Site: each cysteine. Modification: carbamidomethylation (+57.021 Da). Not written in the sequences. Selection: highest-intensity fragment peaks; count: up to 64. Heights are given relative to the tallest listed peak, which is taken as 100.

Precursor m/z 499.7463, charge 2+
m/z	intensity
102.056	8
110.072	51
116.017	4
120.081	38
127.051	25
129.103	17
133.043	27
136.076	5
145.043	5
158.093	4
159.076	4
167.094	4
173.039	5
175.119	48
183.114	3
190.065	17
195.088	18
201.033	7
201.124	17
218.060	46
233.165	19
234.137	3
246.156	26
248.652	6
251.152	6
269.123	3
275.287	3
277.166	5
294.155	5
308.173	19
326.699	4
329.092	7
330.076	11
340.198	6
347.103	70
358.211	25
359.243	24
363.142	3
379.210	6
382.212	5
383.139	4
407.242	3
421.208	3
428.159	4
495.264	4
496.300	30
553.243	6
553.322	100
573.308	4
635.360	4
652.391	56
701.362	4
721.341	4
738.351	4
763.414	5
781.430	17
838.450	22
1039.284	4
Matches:
#1 CGEVGHIAR (confidence 0.99)
Mods: only the fixed ones | Molecular formula: C40H67N15O13S | Theoretical neutral mass: 997.4763 Da | Precursor error: +1.7 ppm | Bond coverage: 8 of 8 | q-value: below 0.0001
Identified fragments:
y1: 175.119
y2: 246.156
y3: 359.243
y4: 496.300
y4++: 248.652
y5: 553.322
y5++: 277.166
y6: 652.391
y6++: 326.699
y7: 781.430
y8: 838.450
b2: 218.060
b3: 347.103
y1-NH3: 158.093
y6-NH3: 635.360
y7-H2O: 763.414
y7-H2O++: 382.212
b3-H2O: 329.092
b4-H2O: 428.159
a1: 133.043
a2: 190.065
int(GH-CO): 167.094
int(GH): 195.088
int(HI): 251.152
int(VGH): 294.155
int(GHI): 308.173
int(GHIA): 379.210
int(VGHI): 407.242
imm(E): 102.056
imm(H): 110.072

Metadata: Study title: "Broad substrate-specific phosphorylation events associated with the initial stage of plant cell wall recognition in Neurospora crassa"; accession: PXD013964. The sample originates from Neurospora crassa. Experimental condition: strain: FGSC 2489; genotype: wild type; medium: Vogel's salts, pre-grown on 2% sucrose; treatment: D-xylose; dose: 2 mM; time: 2 minute. The peptides result from digestion with trypsin. The experiment used Q Exactive as its mass spectrometer.